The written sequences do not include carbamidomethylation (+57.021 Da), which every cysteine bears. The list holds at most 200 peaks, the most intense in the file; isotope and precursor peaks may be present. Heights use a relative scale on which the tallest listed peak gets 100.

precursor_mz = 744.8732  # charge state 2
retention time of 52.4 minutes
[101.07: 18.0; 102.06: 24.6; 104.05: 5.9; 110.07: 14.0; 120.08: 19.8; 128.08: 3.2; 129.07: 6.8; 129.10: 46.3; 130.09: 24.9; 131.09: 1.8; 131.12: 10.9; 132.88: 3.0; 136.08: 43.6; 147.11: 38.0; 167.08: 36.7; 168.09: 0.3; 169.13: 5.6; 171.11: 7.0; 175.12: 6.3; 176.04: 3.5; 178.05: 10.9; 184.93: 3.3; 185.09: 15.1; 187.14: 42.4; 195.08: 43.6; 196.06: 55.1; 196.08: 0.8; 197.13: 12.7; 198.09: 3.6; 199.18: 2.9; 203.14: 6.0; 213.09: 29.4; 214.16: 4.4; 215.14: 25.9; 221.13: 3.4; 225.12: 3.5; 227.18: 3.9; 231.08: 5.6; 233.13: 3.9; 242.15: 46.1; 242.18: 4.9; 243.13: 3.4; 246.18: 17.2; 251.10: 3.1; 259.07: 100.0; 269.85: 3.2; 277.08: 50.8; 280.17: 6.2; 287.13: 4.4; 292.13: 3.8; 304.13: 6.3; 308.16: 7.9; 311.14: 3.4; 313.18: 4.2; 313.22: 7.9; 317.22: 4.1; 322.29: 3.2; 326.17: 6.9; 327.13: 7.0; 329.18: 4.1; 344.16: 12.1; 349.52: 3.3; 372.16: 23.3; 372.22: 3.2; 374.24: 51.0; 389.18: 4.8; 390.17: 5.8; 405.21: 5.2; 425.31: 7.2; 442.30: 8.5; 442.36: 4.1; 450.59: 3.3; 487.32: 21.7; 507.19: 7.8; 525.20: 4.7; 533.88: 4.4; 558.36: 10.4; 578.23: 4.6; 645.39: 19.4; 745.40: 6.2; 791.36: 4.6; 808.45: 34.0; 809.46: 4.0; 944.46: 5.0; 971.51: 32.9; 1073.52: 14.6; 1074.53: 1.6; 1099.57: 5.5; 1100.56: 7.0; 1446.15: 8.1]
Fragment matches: 259.07: b2-H2O, 374.24: y4, 277.08: b2, 129.10: y1-H2O, 242.15: int LQ, 136.08: imm(Y), 147.11: y1, 808.45: y8, 971.51: y9, 213.09: b2-CH4SO, 130.09: y1-NH3, 102.06: a1, 372.16: b3-H2O, 487.32: y5, 645.39: y7, 101.07: imm(Q), 246.18: y2, 558.36: y6, 171.11: int IG, 327.13: int YY, 326.17: b3-CH4SO, 129.07: int GA, 104.05: imm(M), 390.17: b3, 1099.57: y10, 405.21: int LQY, 389.18: int M[+15.9949]LQ, 313.18: int AIGA, 317.22: y3, 329.18: int SAIG, 809.46: y8 M+1, 292.13: int QY, 251.10: int YS, 131.09: y1-NH3 M+1
ID: EM[+15.9949]LQYYSAIGAVK
P(correct): 99%
Formula: C67H105N15O21S
Calculated monoisotopic mass: 1487.7330 Da
Bonds covered: 11 of 12

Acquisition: Sample details: material: cell pellet. The digesting enzyme was trypsin. The data come from Q Exactive.